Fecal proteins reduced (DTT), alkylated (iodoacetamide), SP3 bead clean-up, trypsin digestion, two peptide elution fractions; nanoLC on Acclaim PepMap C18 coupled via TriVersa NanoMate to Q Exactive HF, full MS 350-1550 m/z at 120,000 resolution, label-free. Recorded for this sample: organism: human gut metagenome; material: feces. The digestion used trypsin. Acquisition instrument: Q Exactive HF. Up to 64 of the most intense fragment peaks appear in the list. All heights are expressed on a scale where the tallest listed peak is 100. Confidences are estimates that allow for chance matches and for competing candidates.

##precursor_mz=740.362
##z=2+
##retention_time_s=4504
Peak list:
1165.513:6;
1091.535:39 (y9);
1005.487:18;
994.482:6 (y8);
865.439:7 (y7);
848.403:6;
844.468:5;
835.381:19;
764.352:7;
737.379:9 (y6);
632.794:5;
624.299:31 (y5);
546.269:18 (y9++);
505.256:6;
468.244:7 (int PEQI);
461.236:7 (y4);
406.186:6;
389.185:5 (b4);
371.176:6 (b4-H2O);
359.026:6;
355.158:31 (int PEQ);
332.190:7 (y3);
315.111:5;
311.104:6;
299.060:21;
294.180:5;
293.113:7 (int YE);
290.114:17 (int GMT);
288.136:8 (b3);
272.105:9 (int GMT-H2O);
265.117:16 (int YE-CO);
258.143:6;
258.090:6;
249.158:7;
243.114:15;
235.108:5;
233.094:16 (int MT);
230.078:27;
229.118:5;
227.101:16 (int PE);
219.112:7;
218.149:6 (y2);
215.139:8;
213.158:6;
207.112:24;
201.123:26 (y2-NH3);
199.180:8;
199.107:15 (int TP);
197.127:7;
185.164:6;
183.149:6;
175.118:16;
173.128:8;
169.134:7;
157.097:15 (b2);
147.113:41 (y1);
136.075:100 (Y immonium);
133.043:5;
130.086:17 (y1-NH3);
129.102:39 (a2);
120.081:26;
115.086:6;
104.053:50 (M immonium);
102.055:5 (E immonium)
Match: VGMTPEQIYENAK, probability 0.99
Modifications: none | Formula: C64H102N16O22S | Matched intensity: 64% | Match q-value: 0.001 | Measured neutral mass: 1478.709 Da